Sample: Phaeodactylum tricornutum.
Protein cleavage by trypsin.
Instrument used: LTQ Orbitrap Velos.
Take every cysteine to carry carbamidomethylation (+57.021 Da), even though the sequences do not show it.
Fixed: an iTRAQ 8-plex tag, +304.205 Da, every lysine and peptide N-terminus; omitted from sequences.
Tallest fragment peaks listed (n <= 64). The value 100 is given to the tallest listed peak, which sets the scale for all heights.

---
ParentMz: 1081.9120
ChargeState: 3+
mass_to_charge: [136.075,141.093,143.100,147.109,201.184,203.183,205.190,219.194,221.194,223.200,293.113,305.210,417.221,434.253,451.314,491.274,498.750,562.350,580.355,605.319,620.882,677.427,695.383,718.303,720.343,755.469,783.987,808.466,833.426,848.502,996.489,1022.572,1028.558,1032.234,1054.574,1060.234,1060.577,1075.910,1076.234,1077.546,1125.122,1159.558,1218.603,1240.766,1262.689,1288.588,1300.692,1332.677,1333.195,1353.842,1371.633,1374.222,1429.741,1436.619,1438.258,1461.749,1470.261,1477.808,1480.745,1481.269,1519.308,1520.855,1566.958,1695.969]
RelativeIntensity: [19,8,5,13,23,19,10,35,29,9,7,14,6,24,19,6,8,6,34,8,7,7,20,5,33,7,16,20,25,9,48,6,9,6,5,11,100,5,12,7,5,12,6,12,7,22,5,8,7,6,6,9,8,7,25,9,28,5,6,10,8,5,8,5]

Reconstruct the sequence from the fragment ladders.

In neutral form, the 3+ precursor at m/z 1081.9120 has a mass of 3242.714 Da.

With water plus a proton (19.018) as the starting point, the y ladder from the C-terminus reads:
y1 451.314: +432.296 = K(+304.21)
y2 580.355: +129.041 = E
y3 695.383: +115.028 = D
y4 808.466: +113.083 = L/I
y5 1240.766: +432.300 = K(+304.21)
y6 1353.842: +113.076 = L/I
y(n) 1566.958: +213.116 = maybe G + R, or N + V; order not shown
From the final y ion to the full peptide (MH+): 1676.76 = an unassigned stretch

b-ion ladder, read starting at the N-terminus, from a single proton (1.007):
b1 434.253: +433.246 = E with the terminal +304.21
b2 491.274: +57.021 = G
b3 605.319: +114.045 = N
b4 720.343: +115.024 = D
b5 833.426: +113.083 = L/I
b6 996.489: +163.063 = Y
b7 1159.558: +163.069 = Y
b8 1288.588: +129.030 = E

Across the two ladders, b 1288.588 to the complement of y 1566.958: 389.18 = an unassigned stretch

What the steps support is EGNDLYYE[gap 389.18][gap 213.116]LKLDEK; they leave the rest open. Read L as L or I.

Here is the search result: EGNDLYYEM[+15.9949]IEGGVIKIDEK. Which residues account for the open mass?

389.18 = M[+15.9949]IE (calculated 389.162)
213.116 = GGV (calculated 213.111)
The peptide's calculated mass is 3242.715 Da.

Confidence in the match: very strong
Ions assigned: {"y1": 451.314, "y2": 580.355, "y3": 695.383, "y4": 808.466, "y5": 1240.766, "y5^2+": 620.882, "y6": 1353.842, "y6^2+": 677.427, "y8^2+": 755.469, "y9": 1566.958, "y9^2+": 783.987, "y10^2+": 848.502, "y16^2+": 1262.689, "b1": 434.253, "b2": 491.274, "b3": 605.319, "b4": 720.343, "b5": 833.426, "b6": 996.489, "b7": 1159.558, "b8": 1288.588, "b18^2+": 1332.677, "y2-H2O": 562.350, "b9-CH4SO": 1371.633, "precursor-CH4SO^3+": 1060.577, "precursor-H2O^3+": 1075.910, "precursor-NH3^3+": 1076.234, "int(YE)": 293.113, "imm. Y": 136.075, "cleaved tag": 305.210}